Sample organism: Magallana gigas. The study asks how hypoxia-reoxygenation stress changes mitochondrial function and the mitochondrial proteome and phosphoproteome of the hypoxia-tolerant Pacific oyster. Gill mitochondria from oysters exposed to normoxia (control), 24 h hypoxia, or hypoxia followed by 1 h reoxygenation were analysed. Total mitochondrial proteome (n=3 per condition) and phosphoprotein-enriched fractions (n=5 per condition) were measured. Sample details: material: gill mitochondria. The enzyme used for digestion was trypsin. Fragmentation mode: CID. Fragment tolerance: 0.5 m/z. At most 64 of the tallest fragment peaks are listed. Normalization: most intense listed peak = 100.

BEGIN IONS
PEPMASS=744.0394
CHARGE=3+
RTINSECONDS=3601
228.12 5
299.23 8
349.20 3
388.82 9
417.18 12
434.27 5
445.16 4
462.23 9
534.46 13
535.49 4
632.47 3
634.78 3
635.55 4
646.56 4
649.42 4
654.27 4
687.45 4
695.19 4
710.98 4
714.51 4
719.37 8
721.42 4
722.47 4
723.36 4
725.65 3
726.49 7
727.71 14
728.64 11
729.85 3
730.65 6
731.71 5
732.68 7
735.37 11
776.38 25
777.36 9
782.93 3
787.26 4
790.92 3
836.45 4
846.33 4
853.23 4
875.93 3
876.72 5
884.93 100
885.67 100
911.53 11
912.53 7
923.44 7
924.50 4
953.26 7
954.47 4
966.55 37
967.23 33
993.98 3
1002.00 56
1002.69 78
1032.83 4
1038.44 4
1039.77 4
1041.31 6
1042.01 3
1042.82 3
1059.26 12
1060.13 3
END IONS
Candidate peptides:
  INAYPVIHVNADFPEEVM(+15.99)R	0.99
Modified residues: oxidation on M18; Calculated mass: 2229.0888 Da; Intensity explained: 40%; Measured neutral mass: 2229.096 Da; Order taken from the database: V6-A11, P14-R19
Labelled peaks: 228.12 = b2; 299.23 = b3; 388.82 = y6 2+; 462.23 = b4; 727.71 = b13 2+; 776.38 = y6; 777.36 = y6 M+1; 836.45 = y14 2+; 884.93 = y15 2+; 923.44 = y7; 924.50 = y7 M+1; 966.55 = y16 2+; 1002.00 = y17 2+; 1038.44 = y8; 1059.26 = y18 2+